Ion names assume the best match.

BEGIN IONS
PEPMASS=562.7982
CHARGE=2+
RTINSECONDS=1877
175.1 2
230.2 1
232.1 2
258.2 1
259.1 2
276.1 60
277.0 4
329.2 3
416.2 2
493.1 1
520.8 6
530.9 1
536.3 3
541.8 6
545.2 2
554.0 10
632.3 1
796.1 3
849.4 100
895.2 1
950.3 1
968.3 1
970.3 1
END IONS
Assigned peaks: 175.1 -> y1 | 276.1 -> y2 | 329.2 -> b1 | 416.2 -> b2 | 849.4 -> b6 | 259.1 -> y2-NH3 | 554.0 -> precursor-H2O²⁺
Best match: [TMT6plex]-VSFGNDTR
ID confidence: confident, 98%
Elemental formula: C45[13C]4H78N13[15N]O16 | Theoretical neutral mass: 1123.5825 Da | Precursor mass error: -0.6 ppm | Intensity explained: 83% | Bonds covered: 4 of 7

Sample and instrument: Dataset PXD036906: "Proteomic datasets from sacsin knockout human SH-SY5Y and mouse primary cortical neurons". Sample origin: Mus musculus. Protease used: trypsin. Fragmentation = CID. Expect fragment mass errors of up to 0.5 m/z.